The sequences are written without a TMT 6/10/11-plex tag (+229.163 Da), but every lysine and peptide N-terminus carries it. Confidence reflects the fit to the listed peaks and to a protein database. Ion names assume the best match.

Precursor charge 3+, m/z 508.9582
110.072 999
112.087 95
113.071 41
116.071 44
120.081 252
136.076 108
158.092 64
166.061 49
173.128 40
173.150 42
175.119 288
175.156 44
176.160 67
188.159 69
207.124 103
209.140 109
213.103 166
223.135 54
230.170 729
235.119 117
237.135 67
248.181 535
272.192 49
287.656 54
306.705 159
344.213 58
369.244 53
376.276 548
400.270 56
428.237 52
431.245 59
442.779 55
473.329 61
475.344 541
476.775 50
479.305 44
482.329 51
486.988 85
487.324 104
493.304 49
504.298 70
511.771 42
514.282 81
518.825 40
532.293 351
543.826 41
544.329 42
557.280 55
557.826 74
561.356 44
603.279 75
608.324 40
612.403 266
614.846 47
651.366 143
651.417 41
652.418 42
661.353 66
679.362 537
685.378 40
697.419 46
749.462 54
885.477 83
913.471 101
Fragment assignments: 376.276 y1 +K; 475.344 y2 +V; 612.403 y3 +H; 306.705 y3++; 749.462 y4 +H; 344.213 b1 +N; 431.245 b2 +S; 532.293 b3 +T; 679.362 b4 +F; 913.471 b6 +PH; 514.282 b3-H2O; 661.353 b4-H2O; 504.298 a3; 651.366 a4; 885.477 a6; 207.124 int(PH-CO); 209.140 int(HV-CO); 235.119 int(PH); 237.135 int(HV); 110.072 imm H; 120.081 imm F; 230.170 intact tag
Possible sequences:
* NSTFPHHVK (99%)
PTMs: only the fixed ones; Elemental formula: C64[13C]8H111N17[15N]2O17; Calculated monoisotopic mass: 1523.8614 Da; Precursor error: -5.7 ppm; Share of listed intensity explained: 64%; Cleavages seen: 8 of 8; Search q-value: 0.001

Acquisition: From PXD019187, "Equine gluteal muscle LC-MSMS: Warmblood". The sample originates from Equus caballus. The sample: strain: Warmblood; material: gluteus medius muscle; mixed groups: myofibrillar myopathy and control horses in one TMT10 set; extract: RIPA buffer protein extract, tryptic peptides. enzyme=trypsin. The experiment used Q Exactive HF as its mass spectrometer.